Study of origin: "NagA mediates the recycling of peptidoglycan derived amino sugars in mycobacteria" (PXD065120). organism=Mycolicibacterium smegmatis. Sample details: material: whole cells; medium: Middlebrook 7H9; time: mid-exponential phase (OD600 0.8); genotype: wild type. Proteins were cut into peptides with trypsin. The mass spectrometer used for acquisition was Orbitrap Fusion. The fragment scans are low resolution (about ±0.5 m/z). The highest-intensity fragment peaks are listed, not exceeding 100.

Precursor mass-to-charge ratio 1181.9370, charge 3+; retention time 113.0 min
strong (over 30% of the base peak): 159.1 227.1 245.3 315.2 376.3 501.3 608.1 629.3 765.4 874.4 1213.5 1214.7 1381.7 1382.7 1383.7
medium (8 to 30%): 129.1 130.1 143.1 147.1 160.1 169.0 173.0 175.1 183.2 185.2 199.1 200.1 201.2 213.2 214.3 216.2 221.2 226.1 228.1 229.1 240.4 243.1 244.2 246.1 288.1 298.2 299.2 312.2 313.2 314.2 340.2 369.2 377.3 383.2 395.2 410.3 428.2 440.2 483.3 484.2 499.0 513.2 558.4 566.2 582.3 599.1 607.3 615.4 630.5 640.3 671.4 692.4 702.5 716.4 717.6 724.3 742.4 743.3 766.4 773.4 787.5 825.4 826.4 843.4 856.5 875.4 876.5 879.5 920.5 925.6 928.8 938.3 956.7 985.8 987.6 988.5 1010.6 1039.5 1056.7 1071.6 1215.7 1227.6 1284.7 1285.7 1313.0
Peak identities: 175.1 y1, 629.3 y7, 315.2 y7²⁺, 716.4 y8, 787.5 y9, 874.4 y10, 987.6 y11, 1213.5 y13, 607.3 y13²⁺, 1284.7 y14, 1381.7 y15, 765.4 y16²⁺, 173.0 b2, 244.2 b3, 501.3 b6, 671.4 b8, 742.4 b9, 843.4 b10, 956.7 b11, 1214.7 b25²⁺, 229.1 y2-NH3, 226.1 b3-H2O, 313.2 b4-H2O, 825.4 b10-H2O, 216.2 a3, 159.1 immonium W, 826.4 b10-H2O isotope, 875.4 y10 isotope
Sequence: TAASGIGLATITADGTVLDTWFPAPELSASGPAGTAR
Match probability: 99%
Not ruled out: none
Modifications: none | Bonds covered: 18 of 36 | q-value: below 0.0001 | From protein: 2,3,4,5-tetrahydropyridine-2,6-dicarboxylate N-succinyltransferase (dapD, A0R2G5) | Location: 2-38 | Neutral mass: 3542.789 Da